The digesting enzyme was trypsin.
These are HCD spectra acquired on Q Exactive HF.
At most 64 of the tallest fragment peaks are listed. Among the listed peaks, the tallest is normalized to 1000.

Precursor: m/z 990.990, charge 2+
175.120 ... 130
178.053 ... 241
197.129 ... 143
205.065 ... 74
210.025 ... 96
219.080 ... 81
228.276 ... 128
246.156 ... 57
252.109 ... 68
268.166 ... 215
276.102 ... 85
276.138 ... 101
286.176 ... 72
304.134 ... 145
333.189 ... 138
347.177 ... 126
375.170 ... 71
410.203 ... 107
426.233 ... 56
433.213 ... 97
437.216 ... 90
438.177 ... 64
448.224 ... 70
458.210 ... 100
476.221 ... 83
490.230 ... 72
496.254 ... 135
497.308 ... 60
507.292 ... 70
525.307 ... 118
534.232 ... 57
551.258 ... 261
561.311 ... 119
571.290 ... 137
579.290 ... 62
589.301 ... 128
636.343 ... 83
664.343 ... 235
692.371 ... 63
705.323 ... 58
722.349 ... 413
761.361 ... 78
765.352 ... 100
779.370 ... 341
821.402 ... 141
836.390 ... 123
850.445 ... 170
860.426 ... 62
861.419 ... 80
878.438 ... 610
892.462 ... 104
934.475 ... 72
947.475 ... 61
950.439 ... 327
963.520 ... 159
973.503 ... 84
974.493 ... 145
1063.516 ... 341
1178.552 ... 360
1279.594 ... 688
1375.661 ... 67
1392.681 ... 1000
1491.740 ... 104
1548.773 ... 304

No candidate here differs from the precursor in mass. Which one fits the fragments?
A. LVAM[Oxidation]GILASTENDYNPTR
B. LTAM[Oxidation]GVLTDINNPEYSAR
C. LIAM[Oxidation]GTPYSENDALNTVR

LTAM[Oxidation]GVLTDINNPEYSAR, listed as B.

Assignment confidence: secure
Identified fragments: 175.120 [y1], 197.129 [b2-H2O], 205.065 [int M[Oxidation]G], 219.080 [int AM[Oxidation]], 246.156 [y2], 268.166 [b3-H2O], 276.102 [int AM[Oxidation]G], 286.176 [b3], 304.134 [int M[Oxidation]GV], 333.189 [y3], 375.170 [int AM[Oxidation]GV], 426.233 [b5-CH4SO], 433.213 [b4], 490.230 [b5], 496.254 [y4], 525.307 [b6-CH4SO], 561.311 [a6], 571.290 [b6-H2O], 589.301 [b6], 705.323 [y6-NH3], 722.349 [y6], 836.390 [y7], 950.439 [y8], 1063.516 [y9], 1178.552 [y10], 1279.594 [y11], 1375.661 [y12-NH3], 1392.681 [y12], 1491.740 [y13], 1548.773 [y14]